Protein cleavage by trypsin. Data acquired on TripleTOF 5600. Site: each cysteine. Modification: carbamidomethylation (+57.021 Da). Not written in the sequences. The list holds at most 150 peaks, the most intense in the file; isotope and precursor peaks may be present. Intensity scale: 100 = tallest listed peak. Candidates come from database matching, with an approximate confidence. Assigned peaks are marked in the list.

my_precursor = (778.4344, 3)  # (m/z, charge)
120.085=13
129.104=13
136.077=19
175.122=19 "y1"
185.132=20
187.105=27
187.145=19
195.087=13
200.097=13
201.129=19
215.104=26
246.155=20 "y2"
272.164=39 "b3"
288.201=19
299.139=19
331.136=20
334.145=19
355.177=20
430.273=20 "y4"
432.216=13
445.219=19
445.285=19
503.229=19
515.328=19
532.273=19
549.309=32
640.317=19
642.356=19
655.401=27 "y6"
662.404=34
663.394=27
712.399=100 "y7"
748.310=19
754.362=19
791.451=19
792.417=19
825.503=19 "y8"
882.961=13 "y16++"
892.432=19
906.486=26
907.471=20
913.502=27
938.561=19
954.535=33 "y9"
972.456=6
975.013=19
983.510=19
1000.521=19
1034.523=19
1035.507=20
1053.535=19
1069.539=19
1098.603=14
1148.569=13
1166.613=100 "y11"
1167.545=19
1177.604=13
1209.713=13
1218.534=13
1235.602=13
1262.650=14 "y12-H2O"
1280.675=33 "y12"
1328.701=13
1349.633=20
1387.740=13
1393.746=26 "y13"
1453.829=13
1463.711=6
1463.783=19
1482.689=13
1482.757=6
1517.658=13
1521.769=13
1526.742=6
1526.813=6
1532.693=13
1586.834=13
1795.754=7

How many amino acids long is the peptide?
It contains 22 residues.

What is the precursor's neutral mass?
Taking the proton mass 1.00728 off the m/z and then multiplying by 3 gives 2332.281 Da.

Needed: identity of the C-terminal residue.
That is arginine (R).

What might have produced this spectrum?
SAIIALWGKLNPDELGPQALAR, almost certain